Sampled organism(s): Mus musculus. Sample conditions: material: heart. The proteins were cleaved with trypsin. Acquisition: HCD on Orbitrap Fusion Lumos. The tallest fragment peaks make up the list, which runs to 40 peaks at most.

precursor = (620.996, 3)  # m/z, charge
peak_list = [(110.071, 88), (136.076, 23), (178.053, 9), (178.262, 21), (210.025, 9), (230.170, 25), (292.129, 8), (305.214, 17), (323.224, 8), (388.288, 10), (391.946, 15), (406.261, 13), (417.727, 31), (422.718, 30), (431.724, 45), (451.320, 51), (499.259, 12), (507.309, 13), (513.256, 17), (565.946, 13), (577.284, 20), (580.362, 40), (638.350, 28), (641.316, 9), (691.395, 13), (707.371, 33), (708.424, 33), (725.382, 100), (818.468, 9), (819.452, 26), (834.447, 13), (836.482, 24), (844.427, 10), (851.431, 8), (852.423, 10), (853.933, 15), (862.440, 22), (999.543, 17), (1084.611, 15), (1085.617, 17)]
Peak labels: 725.38: b4, 110.07: immonium H, 451.32: y1, 431.72: b5++, 580.36: y2, 707.37: b4-H2O, 708.42: y3, 422.72: b5-H2O++, 638.35: b3, 819.45: y4-NH3, 836.48: y4, 136.08: immonium Y, 862.44: b5, 577.28: b7++, 513.26: b6++, 999.54: y5, 305.21: whole tag, 834.45: a5, 406.26: b1, 691.40: y3-NH3, 507.31: b2, 844.43: b5-H2O, 641.32: b8++, 818.47: y4-H2O, 292.13: internal YQ
Match: [TMTpro]-TTMSHYQQEK[TMTpro], confident, 99%
Elemental formula: C68[13C]14H131N17[15N]4O25S
Share of listed intensity explained: 76%
Bonds covered: 9 of 9
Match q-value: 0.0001
Organism: Mus musculus
Measured neutral mass: 1859.966 Da
Order not shown by the fragments: none